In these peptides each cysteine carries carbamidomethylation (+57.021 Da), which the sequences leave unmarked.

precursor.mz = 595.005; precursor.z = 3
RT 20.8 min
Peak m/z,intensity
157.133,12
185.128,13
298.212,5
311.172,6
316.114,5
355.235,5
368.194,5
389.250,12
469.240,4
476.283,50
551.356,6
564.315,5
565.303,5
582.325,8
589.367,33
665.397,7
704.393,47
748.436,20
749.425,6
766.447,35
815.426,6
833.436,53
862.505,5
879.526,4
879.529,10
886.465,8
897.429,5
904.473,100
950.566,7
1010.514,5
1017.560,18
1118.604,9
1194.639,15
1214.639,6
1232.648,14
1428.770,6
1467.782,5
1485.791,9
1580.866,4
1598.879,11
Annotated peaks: 157.133 a2 | 185.128 b2 | 298.212 b3 | 311.172 PVN internal | 316.114 AED internal | 355.235 b4 | 368.194 GPVN internal | 389.250 y3 | 476.283 y4 | 551.356 b6 | 589.367 y5 | 665.397 b7 | 704.393 y6 | 748.436 b8-H2O | 749.425 b8-NH3 | 766.447 b8 | 815.426 y7-H2O | 833.436 y7 | 862.505 b9-NH3 | 879.529 b9 | 886.465 y8-H2O | 904.473 y8 | 950.566 b10 | 1017.560 y9 | 1118.604 y10 | 1194.639 b12 | 1214.639 y11-H2O | 1232.648 y11 | 1428.770 y13 | 1467.782 y14-H2O | 1485.791 y14 | 1580.866 y15-H2O | 1598.879 y15
Best candidate: ALIGPVNTLAEDLSTLR
Confidence in the match: near certain
Elemental formula: C78H135N21O26; Monoisotopic mass: 1781.9887 Da; Explained intensity: 94%; Observed mass: 1781.993 Da; Order taken from the database: A1-L2, P5-V6, T15-R17

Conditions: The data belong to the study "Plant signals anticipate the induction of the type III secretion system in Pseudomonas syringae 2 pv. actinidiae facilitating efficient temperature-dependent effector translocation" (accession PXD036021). Species: Pseudomonas syringae. The protein sample was treated with trypsin for digestion. Acquisition was done on TripleTOF 5600.